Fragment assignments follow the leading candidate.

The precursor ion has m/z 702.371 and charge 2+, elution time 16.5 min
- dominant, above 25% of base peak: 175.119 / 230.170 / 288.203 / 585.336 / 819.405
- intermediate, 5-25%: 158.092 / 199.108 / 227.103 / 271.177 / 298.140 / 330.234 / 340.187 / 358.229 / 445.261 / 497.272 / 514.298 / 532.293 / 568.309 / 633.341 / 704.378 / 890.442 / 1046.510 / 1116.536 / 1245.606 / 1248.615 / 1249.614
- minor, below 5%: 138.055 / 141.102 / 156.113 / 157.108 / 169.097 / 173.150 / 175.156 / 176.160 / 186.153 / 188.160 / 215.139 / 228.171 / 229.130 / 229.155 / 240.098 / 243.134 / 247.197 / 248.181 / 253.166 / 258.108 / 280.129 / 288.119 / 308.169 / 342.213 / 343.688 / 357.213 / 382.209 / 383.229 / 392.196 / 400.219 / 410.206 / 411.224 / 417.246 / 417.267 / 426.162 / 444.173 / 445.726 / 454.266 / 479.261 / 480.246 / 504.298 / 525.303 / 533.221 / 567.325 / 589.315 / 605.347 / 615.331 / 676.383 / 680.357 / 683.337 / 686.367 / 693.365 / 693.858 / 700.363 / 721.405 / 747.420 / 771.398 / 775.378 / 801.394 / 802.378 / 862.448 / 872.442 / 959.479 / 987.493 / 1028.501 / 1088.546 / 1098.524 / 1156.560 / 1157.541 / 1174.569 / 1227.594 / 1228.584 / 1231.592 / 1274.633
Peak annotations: y5 at 585.336 | b6 at 819.405 | y2 at 288.203 | y1 at 175.119 | whole tag at 230.170 | b7 at 890.442 | b1 at 358.229 | a1 at 330.234 | y4-NH3 at 497.272 | PE internal at 227.103 | y10 at 1046.510 | b4 at 633.341 | y2-NH3 at 271.177 | b2 at 445.261 | y4 at 514.298 | b3 at 532.293 | y1-NH3 at 158.092 | b5 at 704.378 | b9 at 1116.536 | y5-NH3 at 568.309 | PEL internal at 340.187 | APE internal at 298.140 | PE-CO internal at 199.108 | y9 at 959.479 | b4-H2O at 615.331 | a4 at 605.347 | y8 at 872.442 | y5-H2O at 567.325 | a2 at 417.267 | a9 at 1088.546 | a7 at 862.448 | b6-NH3 at 802.378 | prec-H2O++ at 693.365 | b6-H2O at 801.394 | a3 at 504.298 | y6 at 700.363 | y7 at 771.398 | a5 at 676.383 | TAD internal at 288.119 | APEL internal at 411.224 | prec-NH3++ at 693.858 | AP-CO internal at 141.102 | y10-H2O at 1028.501 | y1-H2O at 157.108 | b5-H2O at 686.367 | b8 at 987.493 | AP internal at 169.097 | y9++ at 480.246 | EL-CO internal at 215.139 | y6-NH3 at 683.337 | EL internal at 243.134 | ADA internal at 258.108 | y3 at 417.246 | y3-NH3 at 400.219 | b9-H2O at 1098.524 | APE-H2O internal at 280.129
Rank 1: (tmt)-QSSTADAPELR (prob. 0.99)
PTMs: a TMT 6/10/11-plex tag on the N-terminus
Theoretical neutral mass: 1402.7255 Da
Cleavages seen: 10 of 10
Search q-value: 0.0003
From protein: Phosphorylase b kinase regulatory subunit (Phkb, Q5RKH5)
Residues: 699-709
Protein's organism: Rattus norvegicus
Neutral mass: 1402.727 Da
Order taken from the database: none

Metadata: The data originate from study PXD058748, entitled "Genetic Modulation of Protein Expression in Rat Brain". organism=Rattus norvegicus. Recorded for this sample: material: whole brain. The digest was prepared with trypsin. Instrument = Orbitrap Fusion; fragmentation = HCD.